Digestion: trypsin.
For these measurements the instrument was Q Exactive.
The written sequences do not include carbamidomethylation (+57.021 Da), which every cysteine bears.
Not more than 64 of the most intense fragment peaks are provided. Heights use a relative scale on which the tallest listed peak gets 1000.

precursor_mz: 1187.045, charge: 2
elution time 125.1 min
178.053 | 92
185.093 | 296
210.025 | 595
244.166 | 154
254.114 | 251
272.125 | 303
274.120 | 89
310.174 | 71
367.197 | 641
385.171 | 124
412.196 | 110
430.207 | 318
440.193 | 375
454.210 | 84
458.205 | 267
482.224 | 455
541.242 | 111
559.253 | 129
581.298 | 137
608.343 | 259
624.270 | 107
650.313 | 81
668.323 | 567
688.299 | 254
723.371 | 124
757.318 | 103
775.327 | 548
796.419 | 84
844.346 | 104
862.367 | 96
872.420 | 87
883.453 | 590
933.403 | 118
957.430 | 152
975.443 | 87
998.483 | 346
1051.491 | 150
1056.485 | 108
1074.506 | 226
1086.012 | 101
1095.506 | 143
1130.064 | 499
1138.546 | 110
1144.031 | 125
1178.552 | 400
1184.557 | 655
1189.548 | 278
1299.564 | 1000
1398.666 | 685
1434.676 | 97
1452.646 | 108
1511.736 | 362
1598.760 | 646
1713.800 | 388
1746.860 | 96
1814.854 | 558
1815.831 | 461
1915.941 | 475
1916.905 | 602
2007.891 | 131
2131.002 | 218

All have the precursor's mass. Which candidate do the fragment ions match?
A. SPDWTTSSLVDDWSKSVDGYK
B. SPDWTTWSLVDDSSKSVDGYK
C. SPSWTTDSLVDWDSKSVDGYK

The peptide is SPSWTTDSLVDWDSKSVDGYK (C). Ion matches (b and y): 19 for A, 11 for B and 24 for C.

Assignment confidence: 99%
Assigned peaks:
310.174,y2
367.197,y3
482.224,y4
581.298,y5
668.323,y6
796.419,y7
883.453,y8
998.483,y9
1184.557,y10
1398.666,y12
1511.736,y13
1598.760,y14
1713.800,y15
1814.854,y16
1051.491,y18++
185.093,b2
272.125,b3
458.205,b4
559.253,b5
775.327,b7
862.367,b8
975.443,b9
1074.506,b10
1189.548,b11
650.313,y6-H2O
1086.012,y19-H2O++
254.114,b3-H2O
440.193,b4-H2O
541.242,b5-H2O
757.318,b7-H2O
844.346,b8-H2O
957.430,b9-H2O
1056.485,b10-H2O
430.207,a4
1178.552,parent-NH3++
274.120,internal SW
688.299,internal PSWTTD